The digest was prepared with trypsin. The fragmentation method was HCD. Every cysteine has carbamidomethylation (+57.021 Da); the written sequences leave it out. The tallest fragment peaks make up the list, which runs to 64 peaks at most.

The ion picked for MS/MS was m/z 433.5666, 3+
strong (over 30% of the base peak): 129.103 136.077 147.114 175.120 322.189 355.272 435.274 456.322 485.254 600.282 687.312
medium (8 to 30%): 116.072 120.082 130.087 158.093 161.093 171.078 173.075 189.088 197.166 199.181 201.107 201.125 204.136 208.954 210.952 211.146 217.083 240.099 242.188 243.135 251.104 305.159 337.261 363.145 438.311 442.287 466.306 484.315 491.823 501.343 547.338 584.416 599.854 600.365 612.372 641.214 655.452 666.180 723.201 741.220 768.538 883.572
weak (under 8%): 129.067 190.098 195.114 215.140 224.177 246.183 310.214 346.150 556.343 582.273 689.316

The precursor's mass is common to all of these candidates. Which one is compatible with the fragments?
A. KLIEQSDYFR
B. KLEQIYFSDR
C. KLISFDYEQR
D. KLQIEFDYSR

Answer: A (KLIEQSDYFR).

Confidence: 0.99
Fragment ions:
  120.08 F immonium
  136.08 Y immonium
  158.09 y(1)-NH3
  175.12 y(1)
  215.14 IE-CO internal
  224.18 b(2)-H2O
  242.19 b(2)
  243.14 IE internal
  305.16 y(2)-NH3
  322.19 y(2)
  337.26 b(3)-H2O
  355.27 b(3)
  456.32 a(4)
  466.31 b(4)-H2O
  484.32 b(4)
  485.25 y(3)
  582.27 y(4)-H2O
  600.28 y(4)
  612.37 b(5)
  687.31 y(5)